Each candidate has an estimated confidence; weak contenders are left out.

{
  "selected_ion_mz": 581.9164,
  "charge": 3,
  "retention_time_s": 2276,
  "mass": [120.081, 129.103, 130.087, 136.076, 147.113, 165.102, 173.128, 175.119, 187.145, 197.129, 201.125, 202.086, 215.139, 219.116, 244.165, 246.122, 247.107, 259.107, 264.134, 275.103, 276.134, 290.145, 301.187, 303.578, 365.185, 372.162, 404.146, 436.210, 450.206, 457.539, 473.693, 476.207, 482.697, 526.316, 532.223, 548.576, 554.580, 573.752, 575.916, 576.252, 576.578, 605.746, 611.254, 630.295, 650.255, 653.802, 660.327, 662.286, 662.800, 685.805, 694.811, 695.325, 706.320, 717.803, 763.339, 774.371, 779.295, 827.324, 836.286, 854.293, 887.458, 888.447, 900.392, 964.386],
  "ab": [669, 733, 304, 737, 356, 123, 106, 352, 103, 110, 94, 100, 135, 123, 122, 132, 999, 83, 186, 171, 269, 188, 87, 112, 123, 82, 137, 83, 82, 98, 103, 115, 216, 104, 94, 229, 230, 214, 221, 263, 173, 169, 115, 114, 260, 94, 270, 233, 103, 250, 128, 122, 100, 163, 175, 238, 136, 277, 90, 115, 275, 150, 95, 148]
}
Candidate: QYELM[Oxidation]VHTDMDM[Oxidation]AK
Confidence in the match: probable
Competing matches: QYELM[Oxidation]VHTDM[Oxidation]DMAK (unlikely)
Modifications: oxidation on M5 and oxidation on M12 | Monoisotopic mass: 1742.7314 Da | From protein: NADPH--cytochrome P450 reductase (POR, Q3SYT8) | Position in protein: 244-257 | Species: Bos taurus | Measured neutral mass: 1742.727 Da | Stretches of unproven order: Q1-E3, T8-D9, M10-D11, M12-A13
Matched peaks (best match):
y1: 147.113
y3: 365.185
y5: 611.254
y7: 827.324
y8: 964.386
y8++: 482.697
y9++: 532.223
y10++: 605.746
y11++: 662.286
y1-H2O: 129.103
y1-NH3: 130.087
y2-NH3: 201.125
y3-CH4SO: 301.187
y8-H2O++: 473.693
y10-CH4SO++: 573.752
y11-CH4SO++: 630.295
y12-H2O++: 717.803
b2-NH3: 275.103
b3-NH3: 404.146
b6-NH3: 763.339
b7-NH3: 900.392
b7-H2O++: 450.206
a2: 264.134
precursor-H2O+++: 575.916
immonium Y: 136.076
precursor-H2O+++ isotope: 576.252

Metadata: organism=Bos taurus. Sample conditions: strain: German Holstein; material: kidney cortex and medulla; medium: total mixed ration, 15% crude protein. For digestion, trypsin was used. Run on Q Exactive HF.